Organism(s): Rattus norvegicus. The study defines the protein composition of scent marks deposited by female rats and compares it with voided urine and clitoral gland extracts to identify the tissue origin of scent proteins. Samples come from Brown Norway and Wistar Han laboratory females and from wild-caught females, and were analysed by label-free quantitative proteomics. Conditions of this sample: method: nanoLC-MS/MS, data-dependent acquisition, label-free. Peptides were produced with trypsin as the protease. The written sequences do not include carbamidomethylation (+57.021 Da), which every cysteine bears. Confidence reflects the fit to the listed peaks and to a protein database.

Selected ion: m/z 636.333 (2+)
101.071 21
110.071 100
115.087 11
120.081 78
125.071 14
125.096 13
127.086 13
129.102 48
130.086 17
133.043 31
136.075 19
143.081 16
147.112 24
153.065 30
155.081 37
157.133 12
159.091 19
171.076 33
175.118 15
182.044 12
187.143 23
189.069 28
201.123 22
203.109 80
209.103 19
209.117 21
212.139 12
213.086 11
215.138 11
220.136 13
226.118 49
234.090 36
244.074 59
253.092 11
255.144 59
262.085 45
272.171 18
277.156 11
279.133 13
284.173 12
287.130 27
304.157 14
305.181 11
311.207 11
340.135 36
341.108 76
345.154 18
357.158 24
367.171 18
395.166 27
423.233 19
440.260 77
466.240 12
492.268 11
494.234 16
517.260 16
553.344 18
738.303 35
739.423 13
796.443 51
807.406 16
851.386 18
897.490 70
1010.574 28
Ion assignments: 175.118 is y1; 272.171 is y2; 440.260 is y4; 553.344 is y5; 739.423 is y6; 796.443 is y7; 897.490 is y8; 1010.574 is y9; 262.085 is b2; 255.144 is y2-NH3; 423.233 is y4-NH3; 244.074 is b2-H2O; 357.158 is b3-H2O; 133.043 is a1; 234.090 is a2; 345.154 is internal-TGW; 159.091 is imm(W)
Interpretation: CTITGWIPAPR
Conf.: 0.99
Runners-up: none
Modifications: only the fixed ones | Chemical formula: C57H90N16O15S | Calculated mass: 1270.6492 Da | Backbone bonds with an ion: 8 of 10 | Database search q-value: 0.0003 | Taxon: Rattus norvegicus | Measured neutral mass: 1270.651 Da | Residues whose order the peaks leave open: C1-T2, P8-A9